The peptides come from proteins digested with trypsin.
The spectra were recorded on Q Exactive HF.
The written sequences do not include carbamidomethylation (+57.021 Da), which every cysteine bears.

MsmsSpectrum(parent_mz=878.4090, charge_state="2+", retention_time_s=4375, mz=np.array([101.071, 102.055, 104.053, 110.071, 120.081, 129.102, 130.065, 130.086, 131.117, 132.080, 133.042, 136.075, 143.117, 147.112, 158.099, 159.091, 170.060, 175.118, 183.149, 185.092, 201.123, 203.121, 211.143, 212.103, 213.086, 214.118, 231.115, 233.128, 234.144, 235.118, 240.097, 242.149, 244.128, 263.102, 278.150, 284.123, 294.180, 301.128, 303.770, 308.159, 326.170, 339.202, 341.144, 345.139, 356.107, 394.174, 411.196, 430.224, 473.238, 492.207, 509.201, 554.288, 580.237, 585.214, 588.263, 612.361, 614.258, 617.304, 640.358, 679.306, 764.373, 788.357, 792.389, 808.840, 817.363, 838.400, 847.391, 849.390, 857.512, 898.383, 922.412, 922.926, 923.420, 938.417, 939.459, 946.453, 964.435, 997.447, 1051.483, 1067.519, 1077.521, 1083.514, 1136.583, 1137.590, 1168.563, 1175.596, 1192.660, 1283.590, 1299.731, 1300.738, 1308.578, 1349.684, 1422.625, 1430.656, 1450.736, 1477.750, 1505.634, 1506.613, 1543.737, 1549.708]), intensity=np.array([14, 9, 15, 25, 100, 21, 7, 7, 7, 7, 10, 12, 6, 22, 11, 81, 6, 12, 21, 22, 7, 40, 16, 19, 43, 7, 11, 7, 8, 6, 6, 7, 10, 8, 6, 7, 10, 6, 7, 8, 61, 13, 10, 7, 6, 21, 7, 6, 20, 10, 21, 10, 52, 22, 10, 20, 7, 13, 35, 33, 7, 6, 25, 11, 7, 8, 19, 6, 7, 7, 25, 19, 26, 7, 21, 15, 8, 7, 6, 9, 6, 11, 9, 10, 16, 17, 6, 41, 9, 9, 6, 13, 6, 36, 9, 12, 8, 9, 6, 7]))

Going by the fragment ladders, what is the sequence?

The 2+ precursor ion, m/z 878.4090, has neutral mass 1754.803 Da.

Beginning at water plus a proton (19.018), read the y ions from the C-terminus:
y1 147.112: +128.094 = K
y2 234.144: +87.032 = S
y3 394.174: +160.030 = C(+57.02)
y4 509.201: +115.027 = D
y5 580.237: +71.036 = A
y6 679.306: +99.069 = V
y7 792.389: +113.083 = L/I
y8 939.459: +147.070 = F
y9 1067.519: +128.060 = Q
y10 1168.563: +101.044 = T
y11 1283.590: +115.027 = D
y12 1430.656: +147.066 = F
y13 1543.737: +113.081 = L/I
Final y -> MH+: 212.07 = a gap, perhaps D + P

b series, reading in from the N-terminus, initial value a proton (1.007):
b2 213.086: +212.079 = a gap, perhaps D + P
b3 326.170: +113.084 = L/I
b4 473.238: +147.068 = F
b5 588.263: +115.025 = D
b7 817.363: +229.100 = a gap, perhaps Q + T
b8 964.435: +147.072 = F
b9 1077.521: +113.086 = L/I

So far the sequence reads {212.079}LFDTQFLVADCSK, with masses in place of the unread parts. L = Leu or Ile.

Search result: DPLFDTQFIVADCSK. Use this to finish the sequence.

The gap of 212.079 is DP, calculated 212.080.
The peptide's calculated mass is 1754.819 Da.

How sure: strong, 90%
Peak identities: 101.07 Imm-Q | 120.08 Imm-F | 129.10 y1-18 | 130.09 y1-17 | 133.04 Imm-C(cam) | 147.11 y1 | 185.09 a2 | 213.09 b2 | 234.14 y2 | 308.16 b3-18 | 326.17 b3 | 345.14 internal DTQ | 394.17 y3 | 473.24 b4 | 492.21 internal FDTQ | 509.20 y4 | 580.24 y5 | 588.26 b5 | 679.31 y6 | 792.39 y7 | 817.36 b7 | 939.46 y8 | 964.44 b8 | 1067.52 y9 | 1077.52 b9 | 1168.56 y10 | 1283.59 y11 | 1430.66 y12 | 1543.74 y13